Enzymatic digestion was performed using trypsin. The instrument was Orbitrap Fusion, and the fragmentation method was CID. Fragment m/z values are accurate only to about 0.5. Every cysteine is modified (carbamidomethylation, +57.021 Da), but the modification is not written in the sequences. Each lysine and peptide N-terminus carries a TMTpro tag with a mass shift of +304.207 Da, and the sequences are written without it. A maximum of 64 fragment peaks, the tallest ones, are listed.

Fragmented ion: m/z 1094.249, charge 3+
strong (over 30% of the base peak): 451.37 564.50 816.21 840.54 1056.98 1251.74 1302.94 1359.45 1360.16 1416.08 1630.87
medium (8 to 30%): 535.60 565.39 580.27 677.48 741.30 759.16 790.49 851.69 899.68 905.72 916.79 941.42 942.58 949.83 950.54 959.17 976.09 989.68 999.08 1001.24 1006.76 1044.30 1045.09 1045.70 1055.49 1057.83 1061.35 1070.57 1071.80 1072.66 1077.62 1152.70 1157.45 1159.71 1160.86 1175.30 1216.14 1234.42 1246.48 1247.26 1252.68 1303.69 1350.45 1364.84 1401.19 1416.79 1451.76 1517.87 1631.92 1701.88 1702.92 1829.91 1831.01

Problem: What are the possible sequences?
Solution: AFAFVTFADDQIAQSLCGEDLIIK (99%)

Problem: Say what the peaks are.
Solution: 451.37 -> y1, 564.50 -> y2, 677.48 -> y3, 905.72 -> y5, 1251.74 -> y8, 1364.84 -> y9, 1451.76 -> y10, 840.54 -> b5, 1159.71 -> b8, 1517.87 -> b11, 1630.87 -> b12, 816.21 -> b12++, 1701.88 -> b13, 851.69 -> b13++, 1829.91 -> b14, 959.17 -> b15++, 1246.48 -> b20++, 1302.94 -> b21++, 1359.45 -> b22++, 1416.08 -> b23++, 1070.57 -> b7-H2O, 1006.76 -> b16-H2O++, 1350.45 -> b22-H2O++, 790.49 -> y4 or y11++, 565.39 -> y2 isotope, 1160.86 -> b8 isotope, 1252.68 -> y8 isotope, 1631.92 -> b12 isotope, 1831.01 -> b14 isotope

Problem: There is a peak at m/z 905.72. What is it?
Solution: The identity of the m/z 905.72 peak is y5: the last 5 residues (DLIIK), charge 1+.